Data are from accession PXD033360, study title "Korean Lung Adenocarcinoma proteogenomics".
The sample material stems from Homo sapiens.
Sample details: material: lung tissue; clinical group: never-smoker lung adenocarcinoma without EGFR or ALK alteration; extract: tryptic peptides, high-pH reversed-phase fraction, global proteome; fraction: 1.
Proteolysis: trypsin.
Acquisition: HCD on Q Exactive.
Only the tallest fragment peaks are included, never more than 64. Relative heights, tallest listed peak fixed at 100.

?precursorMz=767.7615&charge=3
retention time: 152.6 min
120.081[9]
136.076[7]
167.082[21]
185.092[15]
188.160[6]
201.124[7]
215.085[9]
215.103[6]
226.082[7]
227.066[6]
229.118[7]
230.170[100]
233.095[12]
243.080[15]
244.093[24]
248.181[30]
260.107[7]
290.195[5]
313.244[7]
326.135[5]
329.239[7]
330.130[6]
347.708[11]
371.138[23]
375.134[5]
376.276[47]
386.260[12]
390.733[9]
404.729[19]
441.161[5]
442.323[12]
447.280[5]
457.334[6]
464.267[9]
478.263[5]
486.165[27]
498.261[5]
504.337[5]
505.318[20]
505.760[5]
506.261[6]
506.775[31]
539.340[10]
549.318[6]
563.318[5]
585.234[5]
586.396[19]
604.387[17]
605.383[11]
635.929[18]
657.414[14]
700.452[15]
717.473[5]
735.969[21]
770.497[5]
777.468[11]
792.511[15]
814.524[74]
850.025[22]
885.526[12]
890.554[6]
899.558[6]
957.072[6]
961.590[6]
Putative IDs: {"EMQDVDLAEVK[TMT6plex]PLVEK[TMT6plex]": 0.99}
Elemental formula: C96[13C]8H175N21[15N]2O32S; Monoisotopic mass: 2300.2703 Da; Protein match: Protein NDRG1 (NDRG1, Q92597); Location: 4-19; Species: Homo sapiens; Measured neutral mass: 2300.263 Da
Labelled peaks: 376.28 (y1), 505.32 (y2), 604.39 (y3), 717.47 (y4), 814.52 (y5), 586.40 (y6^2), 635.93 (y7^2), 700.45 (y8^2), 735.97 (y9^2), 792.51 (y10^2), 850.03 (y11^2), 899.56 (y12^2), 957.07 (y13^2), 890.55 (y12-18^2), 243.08 (b2-18), 371.14 (b3-18), 486.17 (b4-18), 585.23 (b5-18), 233.10 (a2), 201.12 (internal DL-28), 215.10 (internal DV), 229.12 (internal DL), 244.09 (internal QD), 260.11 (internal MQ), 330.13 (internal DVD), 375.13 (internal MQD), 457.33 (internal VK[TMT6plex]), 657.41 (internal AEVK[TMT6plex]), 230.17 (whole tag)